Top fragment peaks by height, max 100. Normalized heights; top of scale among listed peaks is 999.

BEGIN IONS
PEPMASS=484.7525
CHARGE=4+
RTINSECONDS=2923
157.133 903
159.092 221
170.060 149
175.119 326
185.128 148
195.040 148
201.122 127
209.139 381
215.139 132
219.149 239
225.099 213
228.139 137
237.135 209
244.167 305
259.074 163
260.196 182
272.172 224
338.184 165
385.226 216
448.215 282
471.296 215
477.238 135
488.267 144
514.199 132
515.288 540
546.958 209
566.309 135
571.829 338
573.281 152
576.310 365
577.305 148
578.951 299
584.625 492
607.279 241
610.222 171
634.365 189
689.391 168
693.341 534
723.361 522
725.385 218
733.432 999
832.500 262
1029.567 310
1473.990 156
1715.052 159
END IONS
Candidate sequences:
#1 ALDNDQHLPDKLKDSAR (fairly high)
Cleavages seen: 7 of 16 | Protein: E3 ubiquitin-protein ligase RNF213 (Rnf213, E9Q555) | Protein positions: 1461-1477 | Protein's organism: Mus musculus | Observed mass: 1934.981 Da | Residues the ladder does not order: A1-L2, D3-H7, P9-K11, D14-A16
Assignments: y1 (175.12); y4 (448.22); y5 (576.31); y6 (689.39); y9 (1029.57); y9++ (515.29); y10++ (571.83); y15+++ (584.63); b2 (185.13); a2 (157.13)

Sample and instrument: This sample is of Mus musculus origin. Peptides were generated by digestion with trypsin. Spectra from Orbitrap Exploris 480, fragmentation method HCD.